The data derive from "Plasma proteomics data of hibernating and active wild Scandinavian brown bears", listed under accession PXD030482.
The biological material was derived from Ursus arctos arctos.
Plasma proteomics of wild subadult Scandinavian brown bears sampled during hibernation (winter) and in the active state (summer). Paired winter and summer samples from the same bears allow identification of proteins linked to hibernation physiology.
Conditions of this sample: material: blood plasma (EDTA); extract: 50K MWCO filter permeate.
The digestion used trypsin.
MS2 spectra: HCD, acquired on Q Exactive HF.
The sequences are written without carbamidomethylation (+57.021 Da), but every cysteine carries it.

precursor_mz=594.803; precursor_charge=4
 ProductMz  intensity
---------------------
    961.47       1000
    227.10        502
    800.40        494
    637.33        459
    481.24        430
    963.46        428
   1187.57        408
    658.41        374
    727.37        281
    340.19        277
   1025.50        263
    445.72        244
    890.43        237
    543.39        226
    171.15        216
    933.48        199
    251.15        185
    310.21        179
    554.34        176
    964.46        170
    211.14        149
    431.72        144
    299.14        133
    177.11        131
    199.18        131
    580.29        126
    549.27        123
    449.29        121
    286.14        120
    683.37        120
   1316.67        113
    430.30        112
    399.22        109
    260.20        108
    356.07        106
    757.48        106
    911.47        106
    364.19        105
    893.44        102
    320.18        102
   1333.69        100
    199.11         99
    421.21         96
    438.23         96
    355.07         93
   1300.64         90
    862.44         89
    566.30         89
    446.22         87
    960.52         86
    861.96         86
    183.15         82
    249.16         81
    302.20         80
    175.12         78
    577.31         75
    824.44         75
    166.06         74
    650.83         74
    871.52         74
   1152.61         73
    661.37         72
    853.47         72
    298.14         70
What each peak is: b7 (961.47), internal-PE (227.10), y6 (800.40), y5 (637.33), b7 2+ (481.24), y7 (963.46), b9 (1187.57), b5 (727.37), internal-PEL (340.19), b16-NH3 2+ (1025.50), b6 2+ (445.72), b6 (890.43), a7 (933.48), b4 (580.29), y4-NH3 (549.27), b3-H2O (399.22), b5 2+ (364.19), b2 (320.18), internal-PE-CO (199.11), y3-NH3 (421.21), y3 (438.23), b10 (1300.64), a6 (862.44), y4 (566.30), b10 2+ (650.83), internal-APE (298.14)
Sequences that fit:
1) (+26)-RHPYFYAPELLYYAQQYK (85%)
2) anything else (15%)
PTMs: an acetaldehyde adduct on the N-terminus | Monoisotopic mass: 2375.1739 Da | Cleavages seen: 12 of 17 | Order not shown by the fragments: R1-H2, P3-Y4, P8-E9, Q16-K18